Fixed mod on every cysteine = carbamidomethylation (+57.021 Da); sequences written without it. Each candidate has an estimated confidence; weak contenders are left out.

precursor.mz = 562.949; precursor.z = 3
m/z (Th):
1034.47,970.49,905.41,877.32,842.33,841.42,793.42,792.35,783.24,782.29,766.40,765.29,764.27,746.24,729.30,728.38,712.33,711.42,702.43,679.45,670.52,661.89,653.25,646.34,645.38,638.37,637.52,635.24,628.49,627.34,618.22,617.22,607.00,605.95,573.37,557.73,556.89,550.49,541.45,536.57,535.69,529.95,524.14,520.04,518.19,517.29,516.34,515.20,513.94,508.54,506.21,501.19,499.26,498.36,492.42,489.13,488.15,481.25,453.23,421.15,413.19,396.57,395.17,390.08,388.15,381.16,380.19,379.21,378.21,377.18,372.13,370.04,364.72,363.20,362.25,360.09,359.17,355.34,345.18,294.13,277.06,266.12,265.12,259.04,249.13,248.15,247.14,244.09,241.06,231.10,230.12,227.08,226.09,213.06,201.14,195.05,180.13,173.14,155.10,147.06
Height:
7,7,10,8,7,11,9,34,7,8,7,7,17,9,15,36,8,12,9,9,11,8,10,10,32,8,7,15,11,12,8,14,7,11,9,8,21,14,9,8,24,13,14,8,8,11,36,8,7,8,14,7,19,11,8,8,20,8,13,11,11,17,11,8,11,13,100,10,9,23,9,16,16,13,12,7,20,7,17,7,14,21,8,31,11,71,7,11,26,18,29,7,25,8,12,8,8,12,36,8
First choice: EK[+8.0142]EEEELM[+15.9949]EK[+8.0142]PQK[+8.0142] (confidence 99%)
Formula: C51[13C]18H115N11[15N]6O28S; Calculated mass: 1685.8244 Da; Bonds covered: 10 of 12; Protein match: Protein Red (IK, Q13123); Protein positions: 182-194; Precursor neutral mass: 1685.825 Da
Marked peaks: 380.19 y3 | 248.15 b2-H2O | 516.34 y4 | 155.10 y1 | 792.35 y6 | 645.38 y5 | 259.04 y4^2 or y6-H2O^3 | 377.18 b3-H2O | 266.12 b2 | 499.26 y4-NH3 | 764.27 b6-H2O | 635.24 b5-H2O | 524.14 b4 | 506.21 b4-H2O | 363.20 y3-NH3 | 381.16 y3 isotope | 453.23 y7^2 | 627.34 y5-H2O | 711.42 y11^2 | 517.29 y4 isotope | 395.17 b3 | 498.36 y4-H2O | 653.25 b5 | 646.34 y5 isotope | 905.41 y7 | 793.42 y6 isotope | 265.12 y2-H2O or y6^3 | 782.29 b6 | 1034.47 y8

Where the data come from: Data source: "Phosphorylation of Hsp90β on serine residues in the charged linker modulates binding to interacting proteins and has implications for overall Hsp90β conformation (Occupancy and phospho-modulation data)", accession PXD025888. Origin (species): Homo sapiens. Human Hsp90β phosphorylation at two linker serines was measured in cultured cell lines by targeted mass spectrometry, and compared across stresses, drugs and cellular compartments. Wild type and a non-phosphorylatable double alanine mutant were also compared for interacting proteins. The experiment used Orbitrap Fusion as its mass spectrometer. Fragment m/z values are accurate only to about 0.5.